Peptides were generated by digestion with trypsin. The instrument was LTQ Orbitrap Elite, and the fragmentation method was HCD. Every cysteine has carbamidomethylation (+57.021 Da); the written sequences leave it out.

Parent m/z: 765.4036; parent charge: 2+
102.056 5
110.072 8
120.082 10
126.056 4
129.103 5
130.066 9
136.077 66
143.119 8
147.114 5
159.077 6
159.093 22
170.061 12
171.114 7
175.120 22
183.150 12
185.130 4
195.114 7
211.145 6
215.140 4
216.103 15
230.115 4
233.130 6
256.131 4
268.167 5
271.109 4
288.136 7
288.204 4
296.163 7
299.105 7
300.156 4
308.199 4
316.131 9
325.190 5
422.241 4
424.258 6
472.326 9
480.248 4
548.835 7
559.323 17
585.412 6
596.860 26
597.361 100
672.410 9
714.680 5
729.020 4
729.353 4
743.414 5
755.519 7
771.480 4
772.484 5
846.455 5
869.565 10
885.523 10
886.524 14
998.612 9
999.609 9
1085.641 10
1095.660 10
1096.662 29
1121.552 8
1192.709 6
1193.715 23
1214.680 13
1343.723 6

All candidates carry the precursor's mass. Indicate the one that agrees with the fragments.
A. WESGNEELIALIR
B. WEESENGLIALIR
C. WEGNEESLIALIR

Candidate B: WEESENGLIALIR. Matching the b and y ions to the spectrum gives 7 for A, 11 for B and 7 for C.

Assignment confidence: 0.99
Labelled peaks:
  102.056 E immonium
  159.093 W immonium
  175.120 y1
  288.136 a2
  288.204 y2
  316.131 b2
  472.326 y4
  585.412 y5
  755.519 y7
  869.565 y8
  998.612 y9
  999.609 y9 iso1
  1085.641 y10
  1214.680 y11
  1343.723 y12